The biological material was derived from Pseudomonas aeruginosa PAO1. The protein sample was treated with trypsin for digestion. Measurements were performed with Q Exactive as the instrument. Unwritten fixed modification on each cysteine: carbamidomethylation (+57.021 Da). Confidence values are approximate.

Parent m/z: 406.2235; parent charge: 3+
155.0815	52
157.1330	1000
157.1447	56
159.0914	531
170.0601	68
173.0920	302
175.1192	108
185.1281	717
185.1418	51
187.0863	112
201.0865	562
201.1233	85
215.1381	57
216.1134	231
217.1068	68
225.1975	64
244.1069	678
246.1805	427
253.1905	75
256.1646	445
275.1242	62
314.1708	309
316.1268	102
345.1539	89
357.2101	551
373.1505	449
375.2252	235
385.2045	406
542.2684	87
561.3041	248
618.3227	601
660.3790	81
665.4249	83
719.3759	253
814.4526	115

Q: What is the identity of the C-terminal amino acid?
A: K, that is, lysine.

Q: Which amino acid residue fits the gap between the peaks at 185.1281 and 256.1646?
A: Delta = 71.0365; match: alanine (A) (residue mass 71.0371).

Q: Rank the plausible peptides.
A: ALAELTGWEVK (almost certain, 99%)

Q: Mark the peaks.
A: 157.1330 a2+, 159.0914 immonium W, 173.0920 internal-AE-CO, 185.1281 b2+, 201.0865 internal-AE, 215.1381 internal-LT, 216.1134 internal-GW-CO, 244.1069 internal-GW, 246.1805 y2+, 256.1646 b3+, 314.1708 internal-LAE, 316.1268 internal-WE, 345.1539 internal-TGW, 357.2101 y3-H2O+, 373.1505 internal-GWE, 375.2252 y3+, 385.2045 b4+, 561.3041 y4+, 618.3227 y5+, 719.3759 y6+, 814.4526 y7-H2O+

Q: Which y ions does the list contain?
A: y2, y3, y4, y5 and y6.

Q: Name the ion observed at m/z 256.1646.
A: m/z 256.1646 corresponds to b3+, i.e. the first 3 residues (ALA), charge 1+.

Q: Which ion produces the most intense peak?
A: Ion: a2+. m/z: 157.1330. Corresponds to the first 2 residues (AL), charge 1+, minus CO.

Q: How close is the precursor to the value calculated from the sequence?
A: Against the calculated m/z of 406.2239, the error is -1.0 ppm.